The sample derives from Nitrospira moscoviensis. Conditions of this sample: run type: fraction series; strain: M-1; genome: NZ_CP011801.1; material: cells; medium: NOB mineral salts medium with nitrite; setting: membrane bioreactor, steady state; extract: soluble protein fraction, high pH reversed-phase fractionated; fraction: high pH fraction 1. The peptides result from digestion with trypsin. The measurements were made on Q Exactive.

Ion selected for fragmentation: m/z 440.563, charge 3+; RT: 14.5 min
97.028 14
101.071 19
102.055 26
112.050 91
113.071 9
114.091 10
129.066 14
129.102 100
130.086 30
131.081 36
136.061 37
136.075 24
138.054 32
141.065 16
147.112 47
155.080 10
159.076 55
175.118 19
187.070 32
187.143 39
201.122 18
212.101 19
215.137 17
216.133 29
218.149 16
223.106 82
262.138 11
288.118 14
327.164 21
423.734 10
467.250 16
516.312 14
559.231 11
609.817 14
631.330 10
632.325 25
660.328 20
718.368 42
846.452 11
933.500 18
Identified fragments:
- 147.112: y_1
- 218.149: y_2
- 516.312: y_5
- 631.330: y_6
- 718.368: y_7
- 423.734: y_8(2+)
- 933.500: y_9
- 467.250: y_9(2+)
- 609.817: y_12(2+)
- 159.076: b_2
- 288.118: b_3
- 129.102: y_1-H2O
- 130.086: y_1-NH3
- 201.122: y_2-NH3
- 141.065: b_2-H2O
- 131.081: a_2
- 102.055: imm E
Peptide call: TGEVSKSDLNAAK
Conf.: 99%
Elemental formula: C54H94N16O22
Calculated mass: 1318.6729 Da
Matched intensity: 45%
Protein: UDP-glucose/GDP-mannose dehydrogenase family protein (NITMOv2_3370, A0A0K2GGL3)
Order not shown by the fragments: L9-A11